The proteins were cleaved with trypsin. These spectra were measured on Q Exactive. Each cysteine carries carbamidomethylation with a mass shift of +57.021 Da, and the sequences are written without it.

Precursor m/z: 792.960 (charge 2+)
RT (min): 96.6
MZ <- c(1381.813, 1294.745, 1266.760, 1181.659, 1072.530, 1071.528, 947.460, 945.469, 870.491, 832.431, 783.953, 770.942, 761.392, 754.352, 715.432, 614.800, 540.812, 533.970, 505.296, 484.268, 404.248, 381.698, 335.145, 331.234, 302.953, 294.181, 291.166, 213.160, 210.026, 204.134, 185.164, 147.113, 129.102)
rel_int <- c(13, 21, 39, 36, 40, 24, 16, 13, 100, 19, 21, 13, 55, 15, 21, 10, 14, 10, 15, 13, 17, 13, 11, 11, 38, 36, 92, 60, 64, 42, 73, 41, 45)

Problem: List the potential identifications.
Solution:
1) RIPTTIGMPLTISGK, 99%

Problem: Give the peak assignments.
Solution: y1-H2O at 129.102; y1 at 147.113; y2 at 204.134; y3 at 291.166; y4 at 404.248; b9^2+ at 484.268; y5 at 505.296; b10^2+ at 540.812; y7 at 715.432; prec-H2O^2+ at 783.953; b8 at 870.491; b11 at 1181.659; a12 at 1266.760; b12 at 1294.745

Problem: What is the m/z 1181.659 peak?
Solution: That peak, m/z 1181.659, is b11: the first 11 residues (RIPTTIGMPLT), charge 1+.